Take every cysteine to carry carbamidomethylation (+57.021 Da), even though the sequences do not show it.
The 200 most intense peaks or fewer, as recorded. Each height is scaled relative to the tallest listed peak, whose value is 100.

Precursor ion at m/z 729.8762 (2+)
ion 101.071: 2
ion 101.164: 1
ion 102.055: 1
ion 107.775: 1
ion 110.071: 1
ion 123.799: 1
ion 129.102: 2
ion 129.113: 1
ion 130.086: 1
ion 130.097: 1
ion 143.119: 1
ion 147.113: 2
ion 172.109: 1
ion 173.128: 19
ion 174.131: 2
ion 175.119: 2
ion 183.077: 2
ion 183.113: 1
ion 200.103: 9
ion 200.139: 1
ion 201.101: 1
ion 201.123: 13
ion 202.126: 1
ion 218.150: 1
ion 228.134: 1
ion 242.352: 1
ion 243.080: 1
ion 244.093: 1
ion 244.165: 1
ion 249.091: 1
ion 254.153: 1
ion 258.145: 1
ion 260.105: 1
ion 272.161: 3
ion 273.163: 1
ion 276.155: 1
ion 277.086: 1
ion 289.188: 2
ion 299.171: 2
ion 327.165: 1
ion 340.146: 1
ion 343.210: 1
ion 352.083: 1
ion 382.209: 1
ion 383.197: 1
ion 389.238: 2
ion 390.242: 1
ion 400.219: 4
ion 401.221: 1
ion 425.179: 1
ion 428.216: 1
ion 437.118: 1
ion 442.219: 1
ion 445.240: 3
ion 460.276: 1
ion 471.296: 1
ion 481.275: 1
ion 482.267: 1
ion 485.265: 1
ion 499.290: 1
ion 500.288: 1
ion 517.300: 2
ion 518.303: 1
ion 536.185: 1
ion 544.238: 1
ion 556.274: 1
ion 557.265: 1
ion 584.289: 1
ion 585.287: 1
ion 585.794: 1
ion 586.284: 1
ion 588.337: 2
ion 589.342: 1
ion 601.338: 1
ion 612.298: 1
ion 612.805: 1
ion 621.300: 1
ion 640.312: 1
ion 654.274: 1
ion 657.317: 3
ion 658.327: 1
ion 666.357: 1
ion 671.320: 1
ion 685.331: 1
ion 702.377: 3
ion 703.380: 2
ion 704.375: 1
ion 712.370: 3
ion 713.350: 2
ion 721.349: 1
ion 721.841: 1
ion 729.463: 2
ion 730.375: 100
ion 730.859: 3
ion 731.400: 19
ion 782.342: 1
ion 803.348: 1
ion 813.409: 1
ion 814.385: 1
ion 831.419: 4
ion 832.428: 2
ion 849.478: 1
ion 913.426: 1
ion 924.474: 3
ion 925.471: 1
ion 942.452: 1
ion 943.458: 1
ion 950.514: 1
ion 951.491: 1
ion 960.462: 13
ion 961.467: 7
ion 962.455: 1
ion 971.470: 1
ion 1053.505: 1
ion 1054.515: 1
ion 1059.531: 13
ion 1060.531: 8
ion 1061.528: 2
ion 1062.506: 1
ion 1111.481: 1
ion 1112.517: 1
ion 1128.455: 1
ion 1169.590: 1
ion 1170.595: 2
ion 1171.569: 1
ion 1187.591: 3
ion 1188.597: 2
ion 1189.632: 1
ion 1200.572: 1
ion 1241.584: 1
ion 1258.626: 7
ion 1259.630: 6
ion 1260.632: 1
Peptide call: TVAQVEENAGALEK - 99%
Mods: none; Molecular formula: C61H103N17O24; Calculated mass: 1457.7362 Da; Precursor error: +1.1 ppm; Share of listed intensity explained: 47%; Bonds covered: 12 of 13; Residues the ladder does not order: T1-V2
Identified fragments: 173.128 a2, 960.462 y9, 1059.531 y10, 201.123 b2, 200.103 internal AQ, 1060.531 y10 M+1, 1258.626 y12, 961.467 y9 M+1, 1259.630 y12 M+1, 831.419 y8, 400.219 b4, 702.377 y7, 272.161 b3, 1187.591 y11, 517.300 y5, 299.171 internal VAQ, 147.113 y1, 129.102 y1-18, 832.428 y8 M+1, 101.071 Q immonium, 1061.528 y10 M+2, 703.380 y7 M+1, 588.337 y6, 1188.597 y11 M+1, 174.131 a2 M+1, 389.238 y3, 499.290 b5, 1260.632 y12 M+2, 276.155 y2, 942.452 b9, 585.287 y11-18(2+), 202.126 b2 M+1, 585.794 y11-18(2+) M+1, 943.458 b9 M+1, 382.209 b4-18, 130.086 y1-17, 481.275 b5-18, 518.303 y5 M+1, 200.139 internal QV-28, 228.134 internal QV, 401.221 b4 M+1, 183.113 b2-18, 244.093 internal EN, 254.153 b3-18, 460.276 y4, 428.216 internal AQVE, 258.145 y2-18, 1169.590 y11-18, 273.163 b3 M+1, 390.242 y3 M+1, 621.300 y12-17(2+), 244.165 a3, 172.109 internal AQ-28, 589.342 y6 M+1, 813.409 y8-18, 102.055 E immonium
Likely interfering peptide: VCM(ox)EPGIPDPNSK, charge 2, m/z 730.33; its peaks: 260.105 b2, 445.240 y4, 536.185 b4, 657.317 y6, 924.474 y9

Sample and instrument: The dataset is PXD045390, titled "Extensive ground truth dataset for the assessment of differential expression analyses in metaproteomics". Proteins were subjected to digestion with trypsin. The instrument in this experiment was Orbitrap Exploris 480; ions were fragmented by HCD.